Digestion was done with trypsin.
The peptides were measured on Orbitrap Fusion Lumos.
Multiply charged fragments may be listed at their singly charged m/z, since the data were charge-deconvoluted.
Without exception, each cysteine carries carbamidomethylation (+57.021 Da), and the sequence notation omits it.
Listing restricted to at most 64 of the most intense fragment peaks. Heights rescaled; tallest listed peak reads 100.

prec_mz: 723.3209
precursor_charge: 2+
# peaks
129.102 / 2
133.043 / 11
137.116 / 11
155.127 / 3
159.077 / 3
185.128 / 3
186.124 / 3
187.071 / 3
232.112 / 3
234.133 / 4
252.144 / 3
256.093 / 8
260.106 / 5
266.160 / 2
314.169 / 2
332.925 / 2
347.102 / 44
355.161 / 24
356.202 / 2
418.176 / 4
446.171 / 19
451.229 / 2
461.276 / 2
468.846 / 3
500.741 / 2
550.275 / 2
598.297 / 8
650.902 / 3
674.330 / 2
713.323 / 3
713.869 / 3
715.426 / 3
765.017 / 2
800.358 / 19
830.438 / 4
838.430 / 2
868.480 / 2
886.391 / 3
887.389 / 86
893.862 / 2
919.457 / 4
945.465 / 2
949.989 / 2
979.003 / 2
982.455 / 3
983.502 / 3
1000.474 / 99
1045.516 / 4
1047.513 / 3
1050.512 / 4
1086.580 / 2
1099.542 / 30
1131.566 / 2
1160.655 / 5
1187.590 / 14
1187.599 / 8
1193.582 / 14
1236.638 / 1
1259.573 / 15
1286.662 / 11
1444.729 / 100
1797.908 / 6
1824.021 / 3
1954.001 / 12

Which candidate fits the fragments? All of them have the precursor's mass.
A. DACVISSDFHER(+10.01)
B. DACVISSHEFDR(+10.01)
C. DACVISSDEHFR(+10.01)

A fits best.

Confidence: confident
Assignments:
ion	m/z
y1	185.128
y2	314.169
y3	451.229
y4	598.297
y5	713.323
y6	800.358
y7	887.389
y8	1000.474
y8 2+	500.741
y9	1099.542
y9 2+	550.275
y10	1259.573
b2	187.071
b3	347.102
b4	446.171
y8-H2O	982.455
a2	159.077
a4	418.176
int(CV-CO)	232.112
int(CV)	260.106
Imm-C(cam)	133.043